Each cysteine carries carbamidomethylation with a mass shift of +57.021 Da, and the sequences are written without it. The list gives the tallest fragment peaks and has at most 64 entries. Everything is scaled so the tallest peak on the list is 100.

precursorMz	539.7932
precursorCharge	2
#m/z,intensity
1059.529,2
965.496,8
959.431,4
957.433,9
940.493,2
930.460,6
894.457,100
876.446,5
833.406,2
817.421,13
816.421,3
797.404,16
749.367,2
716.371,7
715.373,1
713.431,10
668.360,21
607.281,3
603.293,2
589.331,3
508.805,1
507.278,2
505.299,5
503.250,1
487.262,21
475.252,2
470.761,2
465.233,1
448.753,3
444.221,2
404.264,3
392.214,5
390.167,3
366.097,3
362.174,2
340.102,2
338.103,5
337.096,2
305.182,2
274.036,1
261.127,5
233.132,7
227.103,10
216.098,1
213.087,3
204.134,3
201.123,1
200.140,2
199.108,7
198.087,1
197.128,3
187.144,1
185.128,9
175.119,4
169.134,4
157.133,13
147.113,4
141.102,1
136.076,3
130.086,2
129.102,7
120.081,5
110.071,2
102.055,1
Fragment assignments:
  147.113 y1 +K
  204.134 y2 +G
  305.182 y3 +T
  392.214 y4 +S
  505.299 y5 +L
  668.360 y6 +Y
  797.404 y7 +E
  894.457 y8 +P
  965.496 y9 +A
  185.128 b2 +IA
  129.102 y1-H2O
  130.086 y1-NH3
  876.446 y8-H2O
  157.133 a2
  199.108 internal PE-CO
  201.123 internal LS
  227.103 internal PE
  390.167 internal PEY
  465.233 internal YLST
  503.250 internal PEYL
  102.055 E immonium
  136.076 Y immonium
Call: IAPEYLSTGK
Chance of being right: 0.99
Alternative assignments: nothing close
Modifications: none | Elemental formula: C49H79N11O16 | Precursor mass error: +1.1 ppm | Explained intensity: 59% | Bonds covered: 9 of 9 | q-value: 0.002 | Measured neutral mass: 1077.572 Da | Order taken from the database: none

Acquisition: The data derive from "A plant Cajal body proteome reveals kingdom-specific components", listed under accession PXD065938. This one is from Nicotiana benthamiana. The study isolates plant Cajal bodies from Nicotiana benthamiana leaves by fluorescence-activated nuclei and particle sorting of coilin-GFP-labelled particles and profiles them by label-free proteomics against nuclear input and negative-control samples. TurboID proximity labelling with Cajal body proteins as baits, against free TurboID, complements the isolated proteome. The deposited runs are search-engine peak list partitions, each pooling spectra from all samples of one experiment. The proteins underwent trypsin digestion. Processing: isotope clusters collapsed and converted to charge 1; other peaks left as measured.